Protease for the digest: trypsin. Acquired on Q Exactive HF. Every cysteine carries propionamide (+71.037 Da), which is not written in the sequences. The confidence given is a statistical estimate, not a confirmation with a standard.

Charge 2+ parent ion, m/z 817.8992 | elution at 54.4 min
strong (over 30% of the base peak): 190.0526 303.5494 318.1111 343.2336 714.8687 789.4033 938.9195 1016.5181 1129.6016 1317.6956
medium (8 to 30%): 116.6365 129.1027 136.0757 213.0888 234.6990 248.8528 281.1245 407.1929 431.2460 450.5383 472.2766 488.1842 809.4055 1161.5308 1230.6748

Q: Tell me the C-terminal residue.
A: Lysine, K.

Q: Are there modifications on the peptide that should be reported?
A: Yes; acetylation on the N-terminus and oxidation on M1.

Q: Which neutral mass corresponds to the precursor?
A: 1633.784 Da, obtained as 2 × (m/z − 1.00728).

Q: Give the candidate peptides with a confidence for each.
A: [+42.0106]-M[+15.9949]QSTLNLSTEEPVK
How sure: very strong, 99%

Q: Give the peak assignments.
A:
* 343.2336 = y3 +PVK
* 472.2766 = y4 +E
* 789.4033 = y7 +STE
* 1016.5181 = y9 +NL
* 1129.6016 = y10 +L
* 1230.6748 = y11 +T
* 1317.6956 = y12 +S
* 190.0526 = b1 +[+42.0106]-M[+15.9949]
* 318.1111 = b2 +Q
* 129.1027 = y1-H2O
* 714.8687 = y13-NH3++
* 488.1842 = b4-H2O

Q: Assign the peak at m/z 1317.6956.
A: The peak at m/z 1317.6956 is assigned to y12, which represents the last 12 residues (STLNLSTEEPVK), charge 1+.